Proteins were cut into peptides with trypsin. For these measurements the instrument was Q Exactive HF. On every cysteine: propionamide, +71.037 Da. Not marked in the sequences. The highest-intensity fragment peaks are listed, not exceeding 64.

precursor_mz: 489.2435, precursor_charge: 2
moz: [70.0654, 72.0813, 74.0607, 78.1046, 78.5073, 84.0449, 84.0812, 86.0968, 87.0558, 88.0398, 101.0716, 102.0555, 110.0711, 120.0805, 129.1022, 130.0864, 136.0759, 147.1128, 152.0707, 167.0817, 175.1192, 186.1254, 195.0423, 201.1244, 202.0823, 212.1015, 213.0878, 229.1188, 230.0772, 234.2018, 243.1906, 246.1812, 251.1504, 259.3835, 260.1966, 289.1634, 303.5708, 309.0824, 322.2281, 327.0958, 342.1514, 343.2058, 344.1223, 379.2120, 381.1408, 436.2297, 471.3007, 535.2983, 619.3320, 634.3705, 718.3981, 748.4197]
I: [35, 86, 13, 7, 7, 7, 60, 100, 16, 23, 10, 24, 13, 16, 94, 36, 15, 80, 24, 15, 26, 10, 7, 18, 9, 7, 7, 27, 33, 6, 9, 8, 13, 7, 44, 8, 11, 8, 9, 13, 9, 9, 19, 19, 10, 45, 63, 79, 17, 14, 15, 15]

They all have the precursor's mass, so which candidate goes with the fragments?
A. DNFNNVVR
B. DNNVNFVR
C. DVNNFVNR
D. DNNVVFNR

Candidate D. Number of matched b and y ions: 3 for A, 6 for B, 3 for C and 8 for D.

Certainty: 99%
Fragment annotation: 72.08 is imm(V); 87.06 is imm(N); 88.04 is a1; 120.08 is imm(F); 175.12 is y1; 202.08 is a2; 230.08 is b2; 289.16 is y2; 327.10 is b3-17; 344.12 is b3; 436.23 is y3; 535.30 is y4; 634.37 is y5; 748.42 is y6